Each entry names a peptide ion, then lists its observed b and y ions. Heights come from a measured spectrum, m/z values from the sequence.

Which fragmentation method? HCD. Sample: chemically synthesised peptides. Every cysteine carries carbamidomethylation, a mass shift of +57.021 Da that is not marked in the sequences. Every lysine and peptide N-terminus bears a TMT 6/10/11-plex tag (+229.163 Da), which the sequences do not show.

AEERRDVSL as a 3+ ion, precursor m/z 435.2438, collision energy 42
132.102 589 y1+
219.134 333 y2+
301.207 897 b1+
358.200 205 b4++
373.219 103 y6++
430.250 999 b2+
436.251 103 b5++
437.741 154 y7++
493.764 51 b6++
543.299 26 b7++
559.292 231 b3+
589.330 26 y5+
715.394 51 b4+

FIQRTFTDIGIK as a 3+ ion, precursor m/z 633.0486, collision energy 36
376.276 350 y1+
377.239 100 b1+
387.745 100 b4++
489.360 100 y2+
490.323 100 b2+
546.381 500 y3+
618.381 250 b3+
619.840 999 b8++
659.465 599 y4+
676.382 50 b9++
704.893 150 b10++
760.954 100 y11++
774.492 150 y5+
875.540 100 y6+
1022.598 50 b6+
1123.646 50 b7+
1238.673 100 b8+

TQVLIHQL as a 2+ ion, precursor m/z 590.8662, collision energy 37
132.102 30 y1+
260.160 90 y2+
331.218 60 b1+
397.219 190 y3+
459.276 220 b2+
461.290 160 b6++
510.303 20 y4+
525.319 90 b7++
558.345 579 b3+
671.429 999 b4+
784.513 719 b5+
921.572 50 b6+

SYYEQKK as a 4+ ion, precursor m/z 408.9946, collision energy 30
367.270 290 y2++
376.276 250 y1+
431.300 929 y3++
480.266 999 b2+
495.821 779 y4++
577.353 480 y5++
643.329 150 b3+
772.371 20 b4+

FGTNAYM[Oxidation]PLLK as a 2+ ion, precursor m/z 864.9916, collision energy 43
376.276 999 y1+
377.239 370 b1+
434.260 290 b2+
489.360 410 y2+
535.308 270 b3+
602.444 70 y3+
648.365 50 y9++
649.351 759 b4+
699.497 719 y4+
720.388 779 b5+
883.451 619 b6+
1030.487 30 b7+